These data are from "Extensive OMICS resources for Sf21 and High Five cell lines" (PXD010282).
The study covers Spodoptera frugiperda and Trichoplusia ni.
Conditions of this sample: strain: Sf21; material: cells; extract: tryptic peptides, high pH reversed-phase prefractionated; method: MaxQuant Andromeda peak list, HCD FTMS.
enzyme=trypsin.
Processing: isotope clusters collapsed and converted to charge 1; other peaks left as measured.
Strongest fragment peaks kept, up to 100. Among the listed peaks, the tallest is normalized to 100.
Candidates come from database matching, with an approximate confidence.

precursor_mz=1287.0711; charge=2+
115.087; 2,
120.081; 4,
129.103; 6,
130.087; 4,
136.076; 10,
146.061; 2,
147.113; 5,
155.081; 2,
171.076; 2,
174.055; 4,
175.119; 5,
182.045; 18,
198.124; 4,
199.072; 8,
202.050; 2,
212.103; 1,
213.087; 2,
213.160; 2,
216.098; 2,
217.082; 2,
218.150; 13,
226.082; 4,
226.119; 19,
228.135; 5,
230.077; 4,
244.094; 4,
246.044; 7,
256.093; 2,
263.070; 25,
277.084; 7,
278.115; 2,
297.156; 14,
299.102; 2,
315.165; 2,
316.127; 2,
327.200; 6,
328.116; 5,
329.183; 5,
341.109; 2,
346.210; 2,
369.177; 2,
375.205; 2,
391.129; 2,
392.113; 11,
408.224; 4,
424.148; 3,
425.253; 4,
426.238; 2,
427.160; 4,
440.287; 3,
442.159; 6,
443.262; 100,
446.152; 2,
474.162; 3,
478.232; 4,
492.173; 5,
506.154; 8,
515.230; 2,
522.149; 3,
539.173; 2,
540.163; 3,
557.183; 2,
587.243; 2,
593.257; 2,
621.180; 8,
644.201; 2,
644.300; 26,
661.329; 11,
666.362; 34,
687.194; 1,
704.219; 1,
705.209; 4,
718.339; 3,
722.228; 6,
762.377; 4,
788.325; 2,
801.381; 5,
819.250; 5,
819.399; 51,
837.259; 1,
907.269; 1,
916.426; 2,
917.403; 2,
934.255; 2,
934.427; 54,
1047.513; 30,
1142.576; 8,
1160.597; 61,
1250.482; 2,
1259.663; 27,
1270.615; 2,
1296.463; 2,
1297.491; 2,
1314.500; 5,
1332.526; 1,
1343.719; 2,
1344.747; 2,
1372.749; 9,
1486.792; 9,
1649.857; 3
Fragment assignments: 147.113 (y1 +K), 218.150 (y2 +A), 346.210 (y3 +Q), 443.262 (y4 +P), 661.329 (y5 +W[Dioxidation]), 762.377 (y6 +T), 819.399 (y7 +G), 934.427 (y8 +D), 1047.513 (y9 +I), 1160.597 (y10 +L), 1259.663 (y11 +V), 1372.749 (y12 +L), 1486.792 (y13 +N), 1649.857 (y14 +Y), 263.070 (b2 +DM[Oxidation]), 392.113 (b3 +E), 506.154 (b4 +N), 621.180 (b5 +D), 722.228 (b6 +T), 837.259 (b7 +D), 129.103 (y1-H2O), 130.087 (y1-NH3), 329.183 (y3-NH3), 425.253 (y4-H2O), 426.238 (y4-NH3), 644.300 (y5-NH3), 917.403 (y8-NH3), 1142.576 (y10-H2O), 199.072 (b2-CH4SO), 328.116 (b3-CH4SO), 442.159 (b4-CH4SO), 557.183 (b5-CH4SO), 704.219 (b6-H2O), 705.209 (b6-NH3), 819.250 (b7-H2O), 907.269 (b8-NH3), 1250.482 (b11-CH4SO), 1296.463 (b11-H2O), 198.124 (internal-PQ-CO), 213.160 (internal-LV), 216.098 (internal-EN-CO), 217.082 (internal-DT), 226.082 (internal-EN-H2O), 226.119 (internal-PQ), 228.135 (internal-NL), 230.077 (internal-ND), 244.094 (internal-EN), 277.084 (internal-M[Oxidation]E), 278.115 (internal-YN), 297.156 (internal-PQA), 316.127 (internal-W[Dioxidation]P), 327.200 (internal-NLV), 391.129 (internal-M[Oxidation]EN), 440.287 (internal-NLVL), 446.152 (internal-NDTD), 478.232 (internal-SYNL), 492.173 (internal-DGTW[Dioxidation]), 136.076 (immonium Y)
Ranked matches:
#1 DM[Oxidation]ENDTDSYNLVLIDGTW[Dioxidation]PQAK - very likely
Modified residues: oxidation on M2 and dioxidation on W18; Calculated monoisotopic mass: 2572.1275 Da; Mass error: +0.0 ppm; Intensity explained: 80%; Bonds covered: 20 of 21; Observed mass: 2572.128 Da